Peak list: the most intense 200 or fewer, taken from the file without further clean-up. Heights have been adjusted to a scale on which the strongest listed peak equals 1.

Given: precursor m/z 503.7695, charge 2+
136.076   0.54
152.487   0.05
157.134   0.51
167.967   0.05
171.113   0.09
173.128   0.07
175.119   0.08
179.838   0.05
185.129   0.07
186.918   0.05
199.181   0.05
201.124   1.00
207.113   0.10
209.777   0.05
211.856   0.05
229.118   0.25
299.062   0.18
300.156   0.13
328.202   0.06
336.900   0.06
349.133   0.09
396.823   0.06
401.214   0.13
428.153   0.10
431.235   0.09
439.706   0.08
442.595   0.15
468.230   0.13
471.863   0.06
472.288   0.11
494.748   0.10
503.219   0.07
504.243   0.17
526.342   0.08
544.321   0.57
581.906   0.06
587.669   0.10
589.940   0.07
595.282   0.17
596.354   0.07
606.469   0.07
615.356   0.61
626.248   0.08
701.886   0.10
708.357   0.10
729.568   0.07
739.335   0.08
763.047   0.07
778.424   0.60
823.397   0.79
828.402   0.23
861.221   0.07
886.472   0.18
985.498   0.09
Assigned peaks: a2 (201.12) | y5 (615.36) | y6 (778.42) | y4 (544.32) | imm(Y) (136.08) | AL-CO internal (157.13) | b2 (229.12) | y3 (431.24) | y1 (175.12) | AL internal (185.13)
Best candidate: DIYALQQR - near certain
Modified residues: none | Molecular formula: C44H71N13O14 | Error: +0.1 ppm | Share of listed intensity explained: 48% | Bonds covered: 5 of 7

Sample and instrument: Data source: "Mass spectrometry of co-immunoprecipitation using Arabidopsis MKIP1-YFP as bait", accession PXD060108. Sample source (organism): Arabidopsis thaliana. Conditions of this sample: strain: Col-0; extract: anti-YFP co-immunoprecipitate. Proteins were subjected to digestion with trypsin. Acquired on Q Exactive. Note that fragments of known charge are reported as if singly charged.